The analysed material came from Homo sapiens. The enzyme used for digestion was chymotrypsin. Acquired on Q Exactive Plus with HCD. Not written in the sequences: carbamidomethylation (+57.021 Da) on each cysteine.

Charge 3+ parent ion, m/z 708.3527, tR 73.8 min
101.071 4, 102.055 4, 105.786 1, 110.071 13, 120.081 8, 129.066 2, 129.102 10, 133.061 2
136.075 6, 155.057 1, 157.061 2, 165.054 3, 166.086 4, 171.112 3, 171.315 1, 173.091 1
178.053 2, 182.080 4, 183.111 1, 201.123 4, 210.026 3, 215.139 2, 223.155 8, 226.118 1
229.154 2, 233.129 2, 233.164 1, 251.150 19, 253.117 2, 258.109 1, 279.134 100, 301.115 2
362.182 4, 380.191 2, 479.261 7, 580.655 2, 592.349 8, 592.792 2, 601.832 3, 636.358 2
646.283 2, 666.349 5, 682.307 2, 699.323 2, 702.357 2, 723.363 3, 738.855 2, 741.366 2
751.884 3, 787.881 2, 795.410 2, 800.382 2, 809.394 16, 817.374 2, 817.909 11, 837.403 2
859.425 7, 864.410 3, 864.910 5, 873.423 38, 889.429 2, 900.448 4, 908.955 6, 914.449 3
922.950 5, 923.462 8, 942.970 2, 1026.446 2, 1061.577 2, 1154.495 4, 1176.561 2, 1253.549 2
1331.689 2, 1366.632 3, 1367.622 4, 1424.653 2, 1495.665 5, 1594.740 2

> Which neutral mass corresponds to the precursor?
2122.036 Da, i.e. (m/z − 1.00728) × 3.

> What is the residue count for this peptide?
Length: 18 residues.

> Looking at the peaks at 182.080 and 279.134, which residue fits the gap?
That is a gap of 97.054, so it matches proline (P) (residue mass 97.053).

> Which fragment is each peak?
y2 (279.134); b15²⁺ (873.423); b2 (251.150); b14²⁺ (809.394); H immonium (110.071); a2 (223.155); b5 (592.349); b4 (479.261); Y immonium (136.075); b11²⁺ (666.349); b15-NH3²⁺ (864.910); b16²⁺ (922.950); y1 (182.080); b3-H2O (362.182); Q immonium (101.071); E immonium (102.055); b12²⁺ (723.363); b16-NH3²⁺ (914.449); b13²⁺ (751.884); b15-H2O²⁺ (864.410); b10²⁺ (601.832); b14-H2O²⁺ (800.382); b11 (1331.689); b3 (380.191); ENG internal (301.115)

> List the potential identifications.
HLEVIPREEVENGDQVPY (very strong)

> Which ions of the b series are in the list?
b2, b3, b4, b5, b10, b11, b12, b13, b14, b15 and b16.

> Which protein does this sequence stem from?
Diacylglycerol kinase gamma (DGKG, P49619), residues 559 to 576.

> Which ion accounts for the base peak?
The signal at m/z 279.134 is annotated y2: the last 2 residues (PY), charge 1+.

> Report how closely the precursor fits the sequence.
The calculated value is m/z 708.3516, and the resulting error is +1.5 ppm.